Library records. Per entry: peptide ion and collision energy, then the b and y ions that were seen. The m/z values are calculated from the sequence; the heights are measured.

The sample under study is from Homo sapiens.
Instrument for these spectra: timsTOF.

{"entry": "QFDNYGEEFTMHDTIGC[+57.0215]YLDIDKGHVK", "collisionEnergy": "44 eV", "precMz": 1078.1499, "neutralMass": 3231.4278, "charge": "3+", "peak_list": [[440.262, 100, "y4+"], [505.204, 59, "b4+"], [568.357, 80, "y5+"], [668.267, 27, "b5+"], [683.383, 41, "y6+"], [759.393, 79, "y13++"], [796.468, 43, "y7+"], [809.917, 43, "y14++"], [854.332, 24, "b7+"], [1023.404, 41, "b17++"], [1024.579, 46, "y9+"], [1052.004, 53, "y18++"], [1130.443, 55, "b9+"], [1190.059, 55, "y20++"], [1283.091, 46, "y22++"], [1404.694, 35, "y12+"], [1421.644, 28, "y24++"], [1499.590, 43, "b12+"]]}

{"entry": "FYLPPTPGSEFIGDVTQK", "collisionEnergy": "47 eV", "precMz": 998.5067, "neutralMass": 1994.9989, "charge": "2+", "peak_list": [[311.139, 33, "b2+"], [424.223, 55, "b3+"], [475.287, 53, "y4+"], [521.276, 82, "b4+"], [590.314, 58, "y5+"], [647.336, 100, "y6+"], [719.376, 51, "b6+"], [1123.563, 48, "y10+"], [1277.637, 46, "y12+"]]}

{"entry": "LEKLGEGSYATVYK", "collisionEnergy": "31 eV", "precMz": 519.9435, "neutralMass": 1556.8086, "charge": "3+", "peak_list": [[310.176, 75, "y2+"], [409.245, 64, "y3+"], [416.216, 79, "y7++"], [510.292, 54, "y4+"], [524.769, 84, "b10++"], [575.293, 26, "b11++"], [581.329, 100, "y5+"], [658.348, 76, "y12++"], [722.870, 74, "y13++"]]}

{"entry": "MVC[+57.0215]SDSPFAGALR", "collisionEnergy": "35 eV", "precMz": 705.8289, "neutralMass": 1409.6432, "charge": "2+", "peak_list": [[634.367, 46, "y6+"], [680.238, 56, "b6+"], [731.420, 78, "y7+"], [818.452, 21, "y8+"], [933.479, 37, "y9+"], [995.396, 100, "b9+"], [1020.511, 63, "y10+"]]}

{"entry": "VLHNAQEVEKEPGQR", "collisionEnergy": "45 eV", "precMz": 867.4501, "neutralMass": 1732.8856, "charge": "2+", "peak_list": [[303.178, 41, "y2+"], [350.219, 60, "b3+"], [457.252, 100, "y4+"], [464.262, 31, "b4+"], [535.299, 37, "b5+"], [586.294, 20, "y5+"], [663.357, 19, "b6+"], [714.389, 32, "y6+"], [792.400, 46, "b7+"], [843.432, 46, "y7+"], [891.468, 53, "b8+"], [942.500, 33, "y8+"], [1020.511, 39, "b9+"], [1071.543, 30, "y9+"], [1199.601, 40, "y10+"], [1270.639, 34, "y11+"], [1277.648, 14, "b11+"], [1384.682, 14, "y12+"]]}

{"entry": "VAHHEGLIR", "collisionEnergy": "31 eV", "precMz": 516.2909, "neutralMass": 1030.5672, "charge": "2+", "peak_list": [[308.172, 38, "b3+"], [401.287, 13, "y3+"], [445.231, 17, "b4+"], [458.309, 40, "y4+"], [574.273, 21, "b5+"], [587.351, 35, "y5+"], [631.295, 15, "b6+"], [724.410, 100, "y6+"], [744.379, 15, "b7+"], [861.469, 14, "y7+"], [932.506, 9, "y8+"]]}